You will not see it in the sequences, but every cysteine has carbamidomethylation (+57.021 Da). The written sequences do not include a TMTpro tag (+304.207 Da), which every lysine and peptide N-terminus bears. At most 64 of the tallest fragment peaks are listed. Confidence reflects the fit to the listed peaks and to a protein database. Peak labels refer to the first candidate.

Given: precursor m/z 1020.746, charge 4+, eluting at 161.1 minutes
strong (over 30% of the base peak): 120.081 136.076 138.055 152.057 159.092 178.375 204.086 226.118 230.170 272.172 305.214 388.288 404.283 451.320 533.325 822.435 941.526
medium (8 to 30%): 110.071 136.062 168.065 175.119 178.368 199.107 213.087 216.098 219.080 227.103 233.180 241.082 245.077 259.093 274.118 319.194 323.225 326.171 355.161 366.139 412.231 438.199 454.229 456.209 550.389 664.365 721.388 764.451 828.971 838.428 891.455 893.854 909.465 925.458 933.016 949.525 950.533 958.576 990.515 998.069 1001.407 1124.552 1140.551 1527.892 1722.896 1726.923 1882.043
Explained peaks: 159.092 -> Imm-W, 175.119 -> y1, 216.098 -> internal SQ, 226.118 -> internal PQ, 272.172 -> y2, 274.118 -> internal SW, 305.214 -> whole tag, 355.161 -> internal PQE, 404.283 -> b1, 412.231 -> y4-H3PO4, 456.209 -> internal PQET, 533.325 -> b2, 664.365 -> b3, 721.388 -> b4, 764.451 -> y11-H3PO4(2+), 822.435 -> b5, 828.971 -> y12-H3PO4(2+), 838.428 -> y18(3+), 891.455 -> b6-H2O, 909.465 -> b6, 941.526 -> y14-H3PO4(2+), 958.576 -> y6-H3PO4, 990.515 -> y14(2+), 998.069 -> y15-H3PO4(2+), 1124.552 -> b8, 1527.892 -> y11-H3PO4, 1882.043 -> y14-H3PO4
Interpretation: VEMGTSSQNDVDM[+15.9949]SWIPQETLNQINKAS[+79.9663]PR
P(correct): 99%
Not ruled out: none close
Elemental formula: C157[13C]14H278N43[15N]4O61PS2
Calculated monoisotopic mass: 4078.9626 Da
From protein: Translocon-associated protein subunit alpha (Ssr1, Q9CY50)

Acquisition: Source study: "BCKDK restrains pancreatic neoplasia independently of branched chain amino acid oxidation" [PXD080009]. Derived from Mus musculus. Sample conditions: material: pancreas tissue; extract: phosphopeptide enrichment (Fe-NTA). Digest: trypsin. Instrument: Orbitrap Fusion Lumos, HCD.